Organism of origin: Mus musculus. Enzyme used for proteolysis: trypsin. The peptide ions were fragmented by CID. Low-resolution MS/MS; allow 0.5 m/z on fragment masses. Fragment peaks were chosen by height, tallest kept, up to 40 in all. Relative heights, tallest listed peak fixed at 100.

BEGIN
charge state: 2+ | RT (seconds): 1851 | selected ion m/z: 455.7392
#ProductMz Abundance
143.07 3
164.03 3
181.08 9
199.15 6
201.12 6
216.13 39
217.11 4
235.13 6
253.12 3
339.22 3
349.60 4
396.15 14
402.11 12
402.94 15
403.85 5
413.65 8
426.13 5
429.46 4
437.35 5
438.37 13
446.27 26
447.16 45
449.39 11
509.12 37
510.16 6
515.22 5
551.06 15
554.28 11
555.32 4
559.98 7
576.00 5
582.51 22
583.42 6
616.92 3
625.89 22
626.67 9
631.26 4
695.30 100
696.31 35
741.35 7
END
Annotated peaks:
- 695.30: y5
- 447.16: prec-H2O²⁺
- 216.13: b2
- 509.12: y4
- 696.31: y5 M+1
- 396.15: y3
- 402.11: b3
- 741.35: b6-NH3
- 199.15: b2-NH3
- 510.16: y4 M+1
- 515.22: b4
Best candidate: SQWLNEK[Label:13C(6)], very likely, 90%
Modifications: a heavy SILAC label on K7
Molecular formula: C34[13C]6H61N11O13
Precursor error: -1.4 ppm
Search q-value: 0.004
Observed mass: 909.464 Da
Residues whose order the peaks leave open: S1-Q2, N5-K7